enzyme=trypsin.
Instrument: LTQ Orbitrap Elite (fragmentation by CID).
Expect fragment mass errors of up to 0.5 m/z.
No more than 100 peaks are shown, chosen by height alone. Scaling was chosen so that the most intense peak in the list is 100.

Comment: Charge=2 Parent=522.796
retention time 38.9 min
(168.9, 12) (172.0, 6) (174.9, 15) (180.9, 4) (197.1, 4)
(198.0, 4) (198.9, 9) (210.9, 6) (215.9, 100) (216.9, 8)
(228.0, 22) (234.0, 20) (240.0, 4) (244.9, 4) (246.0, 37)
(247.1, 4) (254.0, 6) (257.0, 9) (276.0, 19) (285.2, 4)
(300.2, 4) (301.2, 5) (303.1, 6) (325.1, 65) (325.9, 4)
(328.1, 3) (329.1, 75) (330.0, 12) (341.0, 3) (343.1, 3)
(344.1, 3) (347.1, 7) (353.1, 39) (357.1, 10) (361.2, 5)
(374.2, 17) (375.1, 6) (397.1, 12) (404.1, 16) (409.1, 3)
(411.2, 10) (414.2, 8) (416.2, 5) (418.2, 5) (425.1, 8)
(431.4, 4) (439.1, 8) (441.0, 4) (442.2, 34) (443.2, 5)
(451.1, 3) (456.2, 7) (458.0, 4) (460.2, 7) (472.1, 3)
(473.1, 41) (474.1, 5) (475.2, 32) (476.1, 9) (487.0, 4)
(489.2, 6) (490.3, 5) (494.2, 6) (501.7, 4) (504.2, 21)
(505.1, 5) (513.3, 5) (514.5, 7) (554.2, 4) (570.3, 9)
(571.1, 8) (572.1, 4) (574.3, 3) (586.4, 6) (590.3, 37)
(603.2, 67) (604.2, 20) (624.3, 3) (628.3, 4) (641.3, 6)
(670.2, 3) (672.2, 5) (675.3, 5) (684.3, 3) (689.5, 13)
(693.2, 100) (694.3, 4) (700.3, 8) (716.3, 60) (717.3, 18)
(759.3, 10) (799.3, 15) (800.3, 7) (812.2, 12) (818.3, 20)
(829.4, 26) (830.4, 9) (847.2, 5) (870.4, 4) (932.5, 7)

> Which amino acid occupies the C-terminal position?
R, arginine.

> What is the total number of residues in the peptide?
It has 9 residues.

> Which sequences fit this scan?
TNIIQAQTR - 99%

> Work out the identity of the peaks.
174.9 is y1, 198.0 is b2-H2O, 198.9 is b2-NH3, 215.9 is b2, 276.0 is y2, 329.1 is b3, 404.1 is y3, 414.2 is a4, 425.1 is b4-NH3, 442.2 is b4, 443.2 is b4 M+1, 475.2 is y4, 476.1 is y4 M+1, 570.3 is b5, 603.2 is y5, 604.2 is y5 M+1, 624.3 is b6-NH3, 641.3 is b6, 716.3 is y6, 717.3 is y6 M+1, 829.4 is y7, 830.4 is y7 M+1, 870.4 is b8

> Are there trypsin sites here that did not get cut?
No.

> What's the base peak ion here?
m/z 215.9 represents b2, namely the first 2 residues (TN), charge 1+.

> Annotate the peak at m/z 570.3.
mz=570.3; ion=b5; description=the first 5 residues (TNIIQ), charge 1+